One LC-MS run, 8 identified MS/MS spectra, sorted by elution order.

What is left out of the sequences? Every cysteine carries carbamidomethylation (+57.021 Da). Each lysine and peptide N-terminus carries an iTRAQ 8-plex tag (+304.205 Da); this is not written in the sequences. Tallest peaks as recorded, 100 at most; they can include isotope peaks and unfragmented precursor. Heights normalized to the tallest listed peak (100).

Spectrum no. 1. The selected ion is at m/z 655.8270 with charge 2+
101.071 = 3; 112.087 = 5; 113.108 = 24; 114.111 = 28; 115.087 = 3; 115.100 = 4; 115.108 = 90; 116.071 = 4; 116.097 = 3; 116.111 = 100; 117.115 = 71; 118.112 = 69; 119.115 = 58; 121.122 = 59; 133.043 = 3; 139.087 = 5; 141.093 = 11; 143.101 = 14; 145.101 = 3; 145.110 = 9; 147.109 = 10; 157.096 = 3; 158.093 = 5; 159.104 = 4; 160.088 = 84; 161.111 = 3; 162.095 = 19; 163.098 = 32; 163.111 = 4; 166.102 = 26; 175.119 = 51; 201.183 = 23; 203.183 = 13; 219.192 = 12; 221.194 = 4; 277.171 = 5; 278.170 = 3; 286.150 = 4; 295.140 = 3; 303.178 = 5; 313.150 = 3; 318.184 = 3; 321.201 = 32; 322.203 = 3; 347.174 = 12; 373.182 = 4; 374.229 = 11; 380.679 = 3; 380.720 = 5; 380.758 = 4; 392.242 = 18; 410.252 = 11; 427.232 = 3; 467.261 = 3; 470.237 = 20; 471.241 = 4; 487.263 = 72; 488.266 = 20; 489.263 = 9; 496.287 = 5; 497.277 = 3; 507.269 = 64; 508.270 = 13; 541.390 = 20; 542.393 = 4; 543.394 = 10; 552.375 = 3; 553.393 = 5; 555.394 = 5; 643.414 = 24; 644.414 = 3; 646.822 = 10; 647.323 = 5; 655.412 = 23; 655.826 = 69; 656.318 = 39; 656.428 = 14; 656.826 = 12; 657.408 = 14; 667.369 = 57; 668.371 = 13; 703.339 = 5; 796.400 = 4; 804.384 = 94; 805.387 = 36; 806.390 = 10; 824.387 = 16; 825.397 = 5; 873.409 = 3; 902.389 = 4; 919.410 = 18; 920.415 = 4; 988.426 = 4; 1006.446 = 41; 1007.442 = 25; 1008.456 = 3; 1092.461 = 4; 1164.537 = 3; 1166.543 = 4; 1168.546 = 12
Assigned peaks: reporter 116.111, y7+ 804.384, reporter 115.108, y4+ 487.263, reporter 117.115, p++ 655.826, reporter 118.112, b2+ 507.269, reporter 121.122, reporter 119.115, y1+ 175.119, y7+ 13C 805.387, reporter 114.111, reporter 113.108, y4-NH3+ 470.237, y4+ 13C 488.266, y8+ 919.410, b1+ 392.242, b5+ 824.387, b2+ 13C 508.270, y7+ 13C2 806.390, p-H2O++ 646.822, b5+ 13C 825.397, y6+ 703.339, imm. R-NH3 112.087, y1-NH3+ 158.093, p-H2O++ 13C 647.323, y2+ 303.178, y4-NH3+ 13C 471.241, y2-NH3+ 286.150, a5+ 796.400, y8+ 13C 920.415, y3-NH3+ 373.182, y8-NH3+ 902.389, internal-PSQ-H2O 295.140, imm. Q 101.071, internal-PSQ 313.150
Proposed peptide: SN[Deamidated]TSEPSQR [99%]
Molecular formula: C45[13C]7H87N16[15N]O22
Monoisotopic mass: 1309.6417 Da
Error: -1.7 ppm
Backbone bonds with an ion: 6 of 8
Protein's organism: Microcystis aeruginosa

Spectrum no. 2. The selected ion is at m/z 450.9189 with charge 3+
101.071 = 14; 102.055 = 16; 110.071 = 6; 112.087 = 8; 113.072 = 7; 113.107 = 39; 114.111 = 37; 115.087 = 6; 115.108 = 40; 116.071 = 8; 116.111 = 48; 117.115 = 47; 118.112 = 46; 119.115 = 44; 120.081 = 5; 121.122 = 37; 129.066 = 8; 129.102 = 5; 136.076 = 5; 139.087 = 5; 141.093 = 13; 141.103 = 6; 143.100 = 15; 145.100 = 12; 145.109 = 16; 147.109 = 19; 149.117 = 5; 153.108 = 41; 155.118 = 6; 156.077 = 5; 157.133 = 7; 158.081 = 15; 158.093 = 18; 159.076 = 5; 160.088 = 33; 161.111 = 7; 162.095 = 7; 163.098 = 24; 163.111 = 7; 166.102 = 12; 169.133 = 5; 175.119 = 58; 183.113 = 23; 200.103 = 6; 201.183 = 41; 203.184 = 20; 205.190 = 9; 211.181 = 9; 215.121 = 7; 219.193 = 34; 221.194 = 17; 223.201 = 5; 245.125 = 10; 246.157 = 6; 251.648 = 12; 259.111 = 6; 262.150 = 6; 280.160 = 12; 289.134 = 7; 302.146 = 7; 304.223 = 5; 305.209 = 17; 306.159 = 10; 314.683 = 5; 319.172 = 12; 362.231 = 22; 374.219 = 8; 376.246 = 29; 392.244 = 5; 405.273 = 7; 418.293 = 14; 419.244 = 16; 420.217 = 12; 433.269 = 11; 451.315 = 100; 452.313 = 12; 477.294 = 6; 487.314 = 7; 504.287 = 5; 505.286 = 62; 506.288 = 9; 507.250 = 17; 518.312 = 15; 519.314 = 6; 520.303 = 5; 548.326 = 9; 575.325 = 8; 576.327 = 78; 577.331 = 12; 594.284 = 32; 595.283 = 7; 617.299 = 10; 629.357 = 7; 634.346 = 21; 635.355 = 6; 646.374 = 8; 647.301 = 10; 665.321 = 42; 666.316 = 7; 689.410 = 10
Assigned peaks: y1+ 175.119, reporter 116.111, reporter 117.115, reporter 118.112, reporter 119.115, reporter 115.108, reporter 113.107, reporter 121.122, reporter 114.111, b1+ 362.231, b5+ 634.346, y1-NH3+ 158.093, y3+ 419.244, y4+ 518.312, imm. Q 101.071, b2+ 433.269, y2+ 306.159, imm. R-NH3 112.087, y5+ 646.374, a2+ 405.273, y2-NH3+ 289.134, b5+ 13C 635.355, y4+ 13C 519.314, b3+ 520.303
Proposed peptide: GASGGAQVIMR [99%]
Molecular formula: C49[13C]7H99N18[15N]O17S
Monoisotopic mass: 1349.7392 Da
Error: -3.2 ppm
Backbone bonds with an ion: 9 of 10
Protein's organism: Microcystis aeruginosa

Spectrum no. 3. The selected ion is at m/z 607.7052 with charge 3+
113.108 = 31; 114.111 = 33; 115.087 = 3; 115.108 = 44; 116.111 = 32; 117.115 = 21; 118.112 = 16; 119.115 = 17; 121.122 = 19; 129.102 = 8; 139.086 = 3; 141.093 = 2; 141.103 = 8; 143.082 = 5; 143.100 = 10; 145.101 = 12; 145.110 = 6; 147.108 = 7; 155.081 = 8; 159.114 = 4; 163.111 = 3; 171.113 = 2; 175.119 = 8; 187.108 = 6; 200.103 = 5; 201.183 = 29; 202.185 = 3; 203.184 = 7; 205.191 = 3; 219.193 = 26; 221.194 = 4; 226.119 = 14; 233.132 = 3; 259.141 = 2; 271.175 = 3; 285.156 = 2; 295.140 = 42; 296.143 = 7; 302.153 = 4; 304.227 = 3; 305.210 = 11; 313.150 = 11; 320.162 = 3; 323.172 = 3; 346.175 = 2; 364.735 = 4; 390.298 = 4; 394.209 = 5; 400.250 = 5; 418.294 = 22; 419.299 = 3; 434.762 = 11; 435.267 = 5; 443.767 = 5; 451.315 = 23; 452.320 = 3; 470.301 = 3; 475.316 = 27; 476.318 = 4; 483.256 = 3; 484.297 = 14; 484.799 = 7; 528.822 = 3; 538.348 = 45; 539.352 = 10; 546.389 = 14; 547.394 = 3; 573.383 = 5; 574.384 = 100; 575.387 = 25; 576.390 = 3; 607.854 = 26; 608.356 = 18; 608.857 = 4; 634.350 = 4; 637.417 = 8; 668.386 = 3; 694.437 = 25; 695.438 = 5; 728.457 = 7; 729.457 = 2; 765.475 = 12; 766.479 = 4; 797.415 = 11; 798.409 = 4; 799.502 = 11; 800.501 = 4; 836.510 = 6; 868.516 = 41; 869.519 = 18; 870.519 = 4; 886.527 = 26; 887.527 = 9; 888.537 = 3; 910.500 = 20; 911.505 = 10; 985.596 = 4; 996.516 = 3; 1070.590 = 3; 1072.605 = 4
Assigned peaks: b3+ 574.384, y2+ 538.348, reporter 115.108, b7-H2O+ 868.516, reporter 114.111, reporter 116.111, reporter 113.108, b2+ 475.316, b7+ 886.527, y4+ 694.437, b3+ 13C 575.387, y1+ 451.315, b1+ 418.294, reporter 117.115, reporter 121.122, b7-H2O+ 13C 869.519, reporter 119.115, reporter 118.112, internal-PGA 226.119, a3+ 546.389, y5+ 765.475, internal-PGAS 313.150, b6+ 799.502, whole tag 305.210, y2+ 13C 539.352, b7+ 13C 887.527, internal-PG 155.081, y3+ 637.417, b5+ 728.457, y6+ 836.510, internal-SV 187.108, y4+ 13C 695.438, internal-AA 143.082, internal-AAG 200.103, internal-SV-CO 159.114, a1+ 390.298, b2+ 13C 476.318, b6+ 13C 800.501, y5+ 13C 766.479, b7-H2O+ 13C2 870.519, b8+ 985.596, internal-AA-CO 115.087, b1+ 13C 419.299, b3+ 13C2 576.390, b7+ 13C2 888.537, y1+ 13C 452.320, a3+ 13C 547.394, internal-PGASVA 483.256, internal-VA 171.113, b5+ 13C 729.457
Proposed peptide: LGVPGASVAAGVSK [99%]
Molecular formula: C67[13C]14H141N21[15N]2O23
Monoisotopic mass: 1820.0981 Da
Error: -2.4 ppm
Backbone bonds with an ion: 12 of 13
Protein's organism: Microcystis aeruginosa

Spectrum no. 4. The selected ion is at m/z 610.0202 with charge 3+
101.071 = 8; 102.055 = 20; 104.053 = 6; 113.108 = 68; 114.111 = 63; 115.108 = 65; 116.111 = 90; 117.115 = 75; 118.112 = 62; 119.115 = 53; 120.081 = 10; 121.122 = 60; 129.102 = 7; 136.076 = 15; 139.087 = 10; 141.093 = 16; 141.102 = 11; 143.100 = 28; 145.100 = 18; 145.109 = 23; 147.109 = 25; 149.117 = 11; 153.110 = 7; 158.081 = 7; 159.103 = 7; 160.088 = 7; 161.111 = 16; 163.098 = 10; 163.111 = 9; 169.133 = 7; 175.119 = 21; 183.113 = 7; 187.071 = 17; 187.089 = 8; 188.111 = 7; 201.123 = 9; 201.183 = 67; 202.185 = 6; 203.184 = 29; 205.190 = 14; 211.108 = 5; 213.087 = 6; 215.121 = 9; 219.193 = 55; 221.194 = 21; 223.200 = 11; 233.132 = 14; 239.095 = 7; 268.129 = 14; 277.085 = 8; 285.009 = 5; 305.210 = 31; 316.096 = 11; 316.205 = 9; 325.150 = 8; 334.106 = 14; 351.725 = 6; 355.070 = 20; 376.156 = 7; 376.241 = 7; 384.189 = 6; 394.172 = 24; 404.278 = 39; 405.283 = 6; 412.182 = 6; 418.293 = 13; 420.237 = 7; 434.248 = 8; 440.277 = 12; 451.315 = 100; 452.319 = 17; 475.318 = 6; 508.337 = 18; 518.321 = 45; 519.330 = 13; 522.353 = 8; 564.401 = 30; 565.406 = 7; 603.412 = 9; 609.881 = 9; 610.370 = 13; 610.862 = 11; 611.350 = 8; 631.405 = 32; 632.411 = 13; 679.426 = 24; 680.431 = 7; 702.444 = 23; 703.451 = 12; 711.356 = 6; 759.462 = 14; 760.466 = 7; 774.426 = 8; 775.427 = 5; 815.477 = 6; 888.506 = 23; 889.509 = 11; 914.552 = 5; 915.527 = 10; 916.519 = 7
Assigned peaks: y1+ 451.315, reporter 116.111, reporter 117.115, reporter 113.108, reporter 115.108, reporter 114.111, reporter 118.112, reporter 121.122, reporter 119.115, b2+ 518.321, b1+ 404.278, b3+ 631.405, whole tag 305.210, y2+ 564.401, y3+ 679.426, b4+ 702.444, b6+ 888.506, imm. E 102.055, y1+ 13C 452.319, internal-GEM[Oxidation] 334.106, b5+ 759.462, b3+ 13C 632.411, b2+ 13C 519.330, b4+ 13C 703.451, internal-GEM[Oxidation]-H2O 316.096, b6+ 13C 889.509, a3+ 603.412, y2+ 13C 565.406, b5+ 13C 760.466, y3+ 13C 680.431, b1+ 13C 405.283, imm. M 104.053
Proposed peptide: VNLAGEM[Oxidation]IDIK at M+1 [99%]
Molecular formula: C66[13C]14H139N19[15N]2O24S
Monoisotopic mass: 1826.0433 Da
Backbone bonds with an ion: 9 of 10
Protein's organism: Microcystis aeruginosa

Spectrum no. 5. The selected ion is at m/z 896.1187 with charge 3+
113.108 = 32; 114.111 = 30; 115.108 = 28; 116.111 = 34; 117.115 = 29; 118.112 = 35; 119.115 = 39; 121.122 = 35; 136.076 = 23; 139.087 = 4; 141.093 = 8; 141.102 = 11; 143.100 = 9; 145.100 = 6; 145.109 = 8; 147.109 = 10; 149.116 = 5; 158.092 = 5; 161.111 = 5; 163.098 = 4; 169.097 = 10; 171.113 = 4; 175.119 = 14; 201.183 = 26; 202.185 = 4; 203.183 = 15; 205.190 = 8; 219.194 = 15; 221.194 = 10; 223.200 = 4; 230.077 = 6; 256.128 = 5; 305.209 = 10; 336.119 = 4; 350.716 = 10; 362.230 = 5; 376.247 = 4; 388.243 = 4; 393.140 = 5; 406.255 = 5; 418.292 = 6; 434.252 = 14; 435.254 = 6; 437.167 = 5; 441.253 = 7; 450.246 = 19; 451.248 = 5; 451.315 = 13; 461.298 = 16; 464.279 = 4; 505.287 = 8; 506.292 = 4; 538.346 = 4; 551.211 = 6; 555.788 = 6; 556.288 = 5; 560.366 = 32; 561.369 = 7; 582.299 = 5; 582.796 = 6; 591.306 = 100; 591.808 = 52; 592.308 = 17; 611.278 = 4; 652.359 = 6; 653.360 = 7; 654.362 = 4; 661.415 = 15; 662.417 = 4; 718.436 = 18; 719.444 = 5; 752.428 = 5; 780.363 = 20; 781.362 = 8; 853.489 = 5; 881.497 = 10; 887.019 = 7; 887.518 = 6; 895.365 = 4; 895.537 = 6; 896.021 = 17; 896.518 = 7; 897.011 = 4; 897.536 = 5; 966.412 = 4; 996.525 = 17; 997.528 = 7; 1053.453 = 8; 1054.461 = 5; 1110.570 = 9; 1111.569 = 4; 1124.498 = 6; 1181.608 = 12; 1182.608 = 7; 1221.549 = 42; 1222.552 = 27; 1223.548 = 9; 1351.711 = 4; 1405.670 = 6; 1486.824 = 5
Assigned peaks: y11+ 1221.549, reporter 119.115, reporter 118.112, reporter 121.122, reporter 116.111, reporter 113.108, b3+ 560.366, reporter 114.111, reporter 117.115, reporter 115.108, y11+ 13C 1222.552, imm. Y 136.076, y6+ 780.363, y3+ 450.246, b5+ 718.436, b7+ 996.525, b2+ 461.298, b4+ 661.415, y1+ 175.119, b9+ 1181.608, b6+ 881.497, whole tag 305.209, y11+ 13C2 1223.548, b8+ 1110.570, y6+ 13C 781.362, y9+ 1053.453, b7+ 13C 997.528, b3+ 13C 561.369, b9+ 13C 1182.608, y10+ 1124.498, y13+ 1405.670, b5+ 13C 719.444, internal-TGYD 437.167, y9+ 13C 1054.461, y1-NH3+ 158.092, y3+ 13C 451.248, b1+ 362.230, internal-YDN 393.140, internal-PAS 256.128, b11+ 1351.711, b4+ 13C 662.417, internal-GYD 336.119, y11++ 611.278, y8+ 966.412, b8+ 13C 1111.569
Proposed peptide: GVVTGYDNAVALPASADSQDFQR at M+1 [99%]
Molecular formula: C109[13C]7H181N32[15N]O40
Monoisotopic mass: 2684.3349 Da
Backbone bonds with an ion: 18 of 22
Protein's organism: Microcystis aeruginosa

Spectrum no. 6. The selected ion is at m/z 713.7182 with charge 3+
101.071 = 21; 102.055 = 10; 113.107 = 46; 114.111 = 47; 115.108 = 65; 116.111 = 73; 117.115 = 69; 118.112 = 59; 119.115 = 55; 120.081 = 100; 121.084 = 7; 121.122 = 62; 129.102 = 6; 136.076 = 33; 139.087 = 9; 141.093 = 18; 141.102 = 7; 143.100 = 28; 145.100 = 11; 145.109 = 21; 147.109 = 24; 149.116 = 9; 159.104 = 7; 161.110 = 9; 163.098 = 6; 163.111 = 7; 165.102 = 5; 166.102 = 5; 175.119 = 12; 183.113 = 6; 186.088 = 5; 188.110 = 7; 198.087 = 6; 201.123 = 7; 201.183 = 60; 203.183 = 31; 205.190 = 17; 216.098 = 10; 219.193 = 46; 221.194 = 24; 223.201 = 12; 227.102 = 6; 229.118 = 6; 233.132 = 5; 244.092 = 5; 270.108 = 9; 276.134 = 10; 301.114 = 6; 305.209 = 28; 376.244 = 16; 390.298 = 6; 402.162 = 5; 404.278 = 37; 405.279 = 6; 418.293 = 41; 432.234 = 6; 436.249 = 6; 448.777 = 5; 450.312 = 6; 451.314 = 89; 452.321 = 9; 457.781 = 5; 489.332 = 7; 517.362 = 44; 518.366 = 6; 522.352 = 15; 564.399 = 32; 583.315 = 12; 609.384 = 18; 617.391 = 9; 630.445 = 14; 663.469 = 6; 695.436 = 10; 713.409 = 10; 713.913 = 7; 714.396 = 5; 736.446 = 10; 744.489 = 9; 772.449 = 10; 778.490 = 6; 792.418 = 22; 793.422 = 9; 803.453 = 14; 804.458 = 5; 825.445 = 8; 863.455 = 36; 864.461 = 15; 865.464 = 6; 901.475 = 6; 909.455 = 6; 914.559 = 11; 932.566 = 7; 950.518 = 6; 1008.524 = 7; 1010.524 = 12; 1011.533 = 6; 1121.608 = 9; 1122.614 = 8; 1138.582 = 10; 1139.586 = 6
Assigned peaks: y1+ 451.314, reporter 116.111, reporter 117.115, reporter 115.108, reporter 121.122, reporter 118.112, reporter 119.115, reporter 114.111, reporter 113.107, b2+ 517.362, b1+ 404.278, b5+ 863.455, imm. Y 136.076, whole tag 305.209, b4+ 792.418, imm. Q 101.071, y3+ 609.384, b5+ 13C 864.461, y2+ 522.352, b6+ 1010.524, b7+ 1138.582, imm. E 102.055, y4+ 772.449, b4+ 13C 793.422, y1+ 13C 452.321, b5+ 13C2 865.464, b6+ 13C 1011.533, b2+ 13C 518.366, b1+ 13C 405.279, b7+ 13C 1139.586
Proposed peptide: VLCDAFQVEYSAK at M+1 [99%]
Molecular formula: C82[13C]14H152N22[15N]2O28S
Monoisotopic mass: 2137.1339 Da
Backbone bonds with an ion: 10 of 12
Protein's organism: Microcystis aeruginosa

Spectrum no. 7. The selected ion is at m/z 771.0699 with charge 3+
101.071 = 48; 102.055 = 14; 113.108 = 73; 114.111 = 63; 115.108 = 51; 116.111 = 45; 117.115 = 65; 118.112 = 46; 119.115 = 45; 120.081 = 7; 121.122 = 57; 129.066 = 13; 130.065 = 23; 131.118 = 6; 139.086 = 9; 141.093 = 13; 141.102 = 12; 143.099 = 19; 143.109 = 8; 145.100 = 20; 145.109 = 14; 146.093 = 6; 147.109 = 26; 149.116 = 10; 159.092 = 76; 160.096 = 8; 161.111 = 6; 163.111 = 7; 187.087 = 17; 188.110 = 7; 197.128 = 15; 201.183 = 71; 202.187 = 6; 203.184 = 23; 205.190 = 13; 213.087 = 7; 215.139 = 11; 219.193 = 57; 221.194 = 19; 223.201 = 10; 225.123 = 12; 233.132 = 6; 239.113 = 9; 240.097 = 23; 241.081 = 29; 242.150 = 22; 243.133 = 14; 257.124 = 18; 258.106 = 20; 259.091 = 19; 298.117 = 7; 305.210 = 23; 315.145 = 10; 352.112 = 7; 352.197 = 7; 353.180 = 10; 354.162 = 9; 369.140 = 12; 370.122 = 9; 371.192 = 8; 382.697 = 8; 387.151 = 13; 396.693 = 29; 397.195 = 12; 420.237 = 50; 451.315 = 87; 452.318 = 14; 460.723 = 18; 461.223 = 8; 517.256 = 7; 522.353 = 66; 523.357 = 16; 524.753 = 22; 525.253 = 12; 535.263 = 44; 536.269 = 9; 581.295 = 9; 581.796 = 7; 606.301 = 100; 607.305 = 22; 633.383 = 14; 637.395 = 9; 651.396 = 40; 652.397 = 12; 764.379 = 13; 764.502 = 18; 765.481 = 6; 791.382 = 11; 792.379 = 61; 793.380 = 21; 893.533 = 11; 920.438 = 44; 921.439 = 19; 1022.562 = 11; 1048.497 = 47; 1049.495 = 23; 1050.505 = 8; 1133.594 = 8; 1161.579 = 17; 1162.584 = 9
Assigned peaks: b3+ 606.301, y1+ 451.315, imm. W 159.092, reporter 113.108, y2+ 522.353, reporter 117.115, reporter 114.111, b4+ 792.379, reporter 121.122, reporter 115.108, b1+ 420.237, imm. Q 101.071, b6+ 1048.497, reporter 118.112, reporter 119.115, reporter 116.111, b2+ 535.263, b5+ 920.438, y3+ 651.396, whole tag 305.210, b6+ 13C 1049.495, b3+ 13C 607.305, b4+ 13C 793.380, b5+ 13C 921.439, b7+ 1161.579, y2+ 13C 523.357, y1+ 13C 452.318, y3-H2O+ 633.383, imm. E 102.055, a4+ 764.379, internal-QEE 387.151, internal-QEE-H2O 369.140, y3+ 13C 652.397, y6+ 1022.562, internal-LQE-H2O 353.180, b7+ 13C 1162.584, b2+ 13C 536.269, b6+ 13C2 1050.505, y7-NH3+ 1133.594, internal-LQE 371.192, imm. W 13C 160.096, b2-H2O+ 517.256
Proposed peptide: N[Deamidated]DAWQQLQEELEAK [99%]
Molecular formula: C87[13C]14H159N25[15N]2O34
Monoisotopic mass: 2310.1953 Da
Error: -3.2 ppm
Backbone bonds with an ion: 11 of 13
Protein's organism: Microcystis aeruginosa

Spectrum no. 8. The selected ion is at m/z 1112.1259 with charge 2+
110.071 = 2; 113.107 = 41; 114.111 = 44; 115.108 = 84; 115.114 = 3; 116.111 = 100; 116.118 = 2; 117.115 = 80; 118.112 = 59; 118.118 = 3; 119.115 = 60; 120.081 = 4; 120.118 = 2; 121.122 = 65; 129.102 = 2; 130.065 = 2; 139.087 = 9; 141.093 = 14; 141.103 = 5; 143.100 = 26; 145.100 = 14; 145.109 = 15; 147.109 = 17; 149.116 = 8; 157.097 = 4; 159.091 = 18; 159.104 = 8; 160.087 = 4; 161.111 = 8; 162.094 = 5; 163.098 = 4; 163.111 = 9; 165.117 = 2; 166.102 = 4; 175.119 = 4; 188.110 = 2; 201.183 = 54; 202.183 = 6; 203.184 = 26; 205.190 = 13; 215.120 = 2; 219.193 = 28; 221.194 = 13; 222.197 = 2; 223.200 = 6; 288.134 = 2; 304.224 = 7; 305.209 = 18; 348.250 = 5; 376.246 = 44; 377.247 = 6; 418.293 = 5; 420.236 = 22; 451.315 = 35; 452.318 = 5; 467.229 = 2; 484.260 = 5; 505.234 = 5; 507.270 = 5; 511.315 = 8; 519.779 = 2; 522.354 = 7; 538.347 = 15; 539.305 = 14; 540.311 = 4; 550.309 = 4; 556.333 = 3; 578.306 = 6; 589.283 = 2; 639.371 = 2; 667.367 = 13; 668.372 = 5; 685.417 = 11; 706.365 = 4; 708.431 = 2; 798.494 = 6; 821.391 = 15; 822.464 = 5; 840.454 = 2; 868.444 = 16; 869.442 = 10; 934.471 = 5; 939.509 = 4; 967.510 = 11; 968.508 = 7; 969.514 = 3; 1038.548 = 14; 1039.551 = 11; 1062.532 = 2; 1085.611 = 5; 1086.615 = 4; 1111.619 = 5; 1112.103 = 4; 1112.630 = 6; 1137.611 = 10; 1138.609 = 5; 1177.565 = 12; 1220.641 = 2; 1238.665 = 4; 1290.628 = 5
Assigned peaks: reporter 116.111, reporter 115.108, reporter 117.115, reporter 121.122, reporter 119.115, reporter 118.112, reporter 114.111, b1+ 376.246, reporter 113.107, y1+ 451.315, whole tag 305.209, imm. W 159.091, b5+ 868.444, y2+ 538.347, b7+ 1038.548, b2+ 539.305, b3+ 667.367, y3+ 685.417, b6+ 967.510, b7+ 13C 1039.551, b5+ 13C 869.442, b8+ 1137.611, a2+ 511.315, b6+ 13C 968.508, y4+ 798.494, b1+ 13C 377.247, y1+ 13C 452.318, y6+ 1085.611, p++ 1111.619, a1+ 348.250, b8+ 13C 1138.609, b3+ 13C 668.372, y6+ 13C 1086.615, b9+ 1238.665, a6+ 939.509, b2+ 13C 540.311, b6+ 13C2 969.514, reporter 115.114, reporter 118.118, b9-H2O+ 1220.641, reporter 120.118, reporter 116.118, a3+ 639.371
Proposed peptide: AYQSNVAVTWLFSK at M+1 [99%]
Molecular formula: C90[13C]14H160N24[15N]2O27
Monoisotopic mass: 2221.2357 Da
Backbone bonds with an ion: 12 of 13
Protein's organism: Microcystis aeruginosa

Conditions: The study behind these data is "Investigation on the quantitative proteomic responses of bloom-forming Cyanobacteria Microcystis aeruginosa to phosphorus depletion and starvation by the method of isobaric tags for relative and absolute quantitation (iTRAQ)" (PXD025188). The sample comes from Microcystis aeruginosa. Sample conditions: strain: FACHB-905; material: cells; medium: BG-11 with varied phosphorus; time: 7 days; mixed conditions: phosphorus 5.4 mg/L (2 replicates), 0.054 mg/L (3 replicates), 0 mg/L (3 replicates); fraction: SCX fraction 5. Peptides were produced with trypsin as the protease. Fragmentation by HCD; spectra measured on Q Exactive HF.